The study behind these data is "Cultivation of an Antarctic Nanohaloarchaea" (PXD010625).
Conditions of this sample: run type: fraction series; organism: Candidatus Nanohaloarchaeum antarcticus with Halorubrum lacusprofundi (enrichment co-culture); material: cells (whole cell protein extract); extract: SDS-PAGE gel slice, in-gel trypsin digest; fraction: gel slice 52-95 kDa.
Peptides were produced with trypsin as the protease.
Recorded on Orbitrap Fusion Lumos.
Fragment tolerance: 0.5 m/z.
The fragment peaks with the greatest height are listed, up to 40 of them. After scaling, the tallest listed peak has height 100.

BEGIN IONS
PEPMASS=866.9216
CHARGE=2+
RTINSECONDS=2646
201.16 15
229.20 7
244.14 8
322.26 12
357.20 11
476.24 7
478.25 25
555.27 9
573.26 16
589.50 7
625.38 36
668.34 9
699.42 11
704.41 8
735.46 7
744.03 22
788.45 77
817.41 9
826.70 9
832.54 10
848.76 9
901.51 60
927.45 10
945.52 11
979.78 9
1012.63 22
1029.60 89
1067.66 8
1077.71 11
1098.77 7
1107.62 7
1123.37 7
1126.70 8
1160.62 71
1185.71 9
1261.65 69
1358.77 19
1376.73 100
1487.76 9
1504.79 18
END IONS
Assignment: DLQDTMQLYFGVFR (0.99)
Mods: none | Molecular formula: C79H117N19O23S | Monoisotopic mass: 1731.8290 Da | Precursor mass error: -0.2 ppm | Intensity explained: 82% | Precursor neutral mass: 1731.829 Da | Order taken from the database: D1-L2, G11-V12, F13-R14
Peak assignments: 201.16 (a2); 229.20 (b2); 322.26 (y2); 357.20 (b3); 478.25 (y4); 555.27 (b5-H2O); 573.26 (b5); 625.38 (y5); 704.41 (b6); 744.03 (y12-H2O++); 788.45 (y6); 901.51 (y7); 927.45 (b8-H2O); 945.52 (b8); 1012.63 (y8-NH3); 1029.60 (y8); 1160.62 (y9); 1261.65 (y10); 1358.77 (y11-H2O); 1376.73 (y11); 1487.76 (y12-NH3); 1504.79 (y12)